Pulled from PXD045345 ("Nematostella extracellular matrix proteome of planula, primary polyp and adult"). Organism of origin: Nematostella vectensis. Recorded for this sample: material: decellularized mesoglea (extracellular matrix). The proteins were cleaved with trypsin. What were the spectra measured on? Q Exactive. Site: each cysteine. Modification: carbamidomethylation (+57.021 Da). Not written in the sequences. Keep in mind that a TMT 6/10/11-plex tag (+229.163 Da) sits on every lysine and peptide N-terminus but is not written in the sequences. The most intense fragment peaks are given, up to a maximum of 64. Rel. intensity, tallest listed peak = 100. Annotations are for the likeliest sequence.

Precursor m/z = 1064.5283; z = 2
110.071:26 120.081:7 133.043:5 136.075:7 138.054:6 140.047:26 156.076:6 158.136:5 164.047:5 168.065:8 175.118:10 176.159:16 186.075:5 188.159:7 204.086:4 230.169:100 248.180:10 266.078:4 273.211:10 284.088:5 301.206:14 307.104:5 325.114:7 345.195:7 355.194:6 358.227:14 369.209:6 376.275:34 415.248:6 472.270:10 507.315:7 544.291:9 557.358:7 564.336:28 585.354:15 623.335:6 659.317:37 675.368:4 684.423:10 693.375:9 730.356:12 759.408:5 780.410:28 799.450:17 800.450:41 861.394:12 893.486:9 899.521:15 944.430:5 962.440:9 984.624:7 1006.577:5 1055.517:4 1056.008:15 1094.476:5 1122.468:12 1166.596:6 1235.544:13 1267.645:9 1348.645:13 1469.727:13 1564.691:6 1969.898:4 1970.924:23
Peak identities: 376.275 [y1+], 507.315 [y2+], 564.336 [y3+], 693.375 [y4+], 780.410 [y5+], 893.486 [y6+], 1006.577 [y7+], 1166.596 [y8+], 1267.645 [y9+], 1469.727 [y11+], 301.206 [b1+], 415.248 [b2+], 544.291 [b3+], 659.317 [b4+], 730.356 [b5+], 861.394 [b6+], 962.440 [b7+], 1122.468 [b8+], 1235.544 [b9+], 1348.645 [b10+], 675.368 [y4-H2O+], 944.430 [b7-H2O+], 273.211 [a1+], 1094.476 [a8+], 1055.517 [prec-H2O++], 1056.008 [prec-NH3++], 133.043 [C(cam) immonium], 230.169 [tag ion]
Best candidate: ANEDAMTCLISEGMK (0.99)
Calculated mass: 2127.0416 Da | Backbone bonds with an ion: 14 of 14 | Observed mass: 2127.042 Da